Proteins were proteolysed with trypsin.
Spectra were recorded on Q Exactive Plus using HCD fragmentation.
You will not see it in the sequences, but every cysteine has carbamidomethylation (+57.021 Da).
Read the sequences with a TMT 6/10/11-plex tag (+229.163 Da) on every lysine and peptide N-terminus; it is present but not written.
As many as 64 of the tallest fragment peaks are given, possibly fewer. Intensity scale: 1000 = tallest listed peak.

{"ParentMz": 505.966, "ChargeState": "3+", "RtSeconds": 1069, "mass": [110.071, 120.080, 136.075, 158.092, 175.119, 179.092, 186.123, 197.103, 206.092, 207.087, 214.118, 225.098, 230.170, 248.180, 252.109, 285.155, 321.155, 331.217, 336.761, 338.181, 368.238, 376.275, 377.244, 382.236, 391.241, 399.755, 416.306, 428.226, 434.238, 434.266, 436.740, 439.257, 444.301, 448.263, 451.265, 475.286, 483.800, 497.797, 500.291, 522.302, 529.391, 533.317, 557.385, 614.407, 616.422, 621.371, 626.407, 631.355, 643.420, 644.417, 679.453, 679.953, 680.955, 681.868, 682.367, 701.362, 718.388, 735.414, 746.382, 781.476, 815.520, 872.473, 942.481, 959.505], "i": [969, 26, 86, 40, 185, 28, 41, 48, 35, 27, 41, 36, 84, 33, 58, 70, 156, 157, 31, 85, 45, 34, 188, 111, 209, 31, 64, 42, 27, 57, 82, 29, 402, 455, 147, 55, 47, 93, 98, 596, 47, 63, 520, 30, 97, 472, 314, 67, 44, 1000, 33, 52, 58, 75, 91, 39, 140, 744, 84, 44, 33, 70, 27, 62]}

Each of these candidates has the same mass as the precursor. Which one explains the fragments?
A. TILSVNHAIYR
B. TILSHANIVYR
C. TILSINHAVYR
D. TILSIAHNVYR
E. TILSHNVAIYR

Option E.

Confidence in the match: 0.99
Fragment ions: Imm-H at 110.071, Imm-Y at 136.075, y1-NH3 at 158.092, y1 at 175.119, internal NV-CO at 186.123, internal SH-CO at 197.103, internal SH-H2O at 207.087, internal NV at 214.118, internal SH at 225.098, intact tag at 230.170, internal HN at 252.109, internal NVA at 285.155, y2-NH3 at 321.155, b1 at 331.217, y2 at 338.181, b5-H2O(2+) at 382.236, b5(2+) at 391.241, a2 at 416.306, y7-NH3(2+) at 428.226, y3-NH3 at 434.238, y7(2+) at 436.740, b6-H2O(2+) at 439.257, b2 at 444.301, b6(2+) at 448.263, y3 at 451.265, b7(2+) at 497.797, parent-NH3(3+) at 500.291, y4 at 522.302, a3 at 529.391, b8(2+) at 533.317, b3 at 557.385, a4 at 616.422, y5 at 621.371, b4-H2O at 626.407, b4 at 644.417, y6-NH3 at 718.388, y6 at 735.414, b5 at 781.476, y7 at 872.473, y8-NH3 at 942.481, y8 at 959.505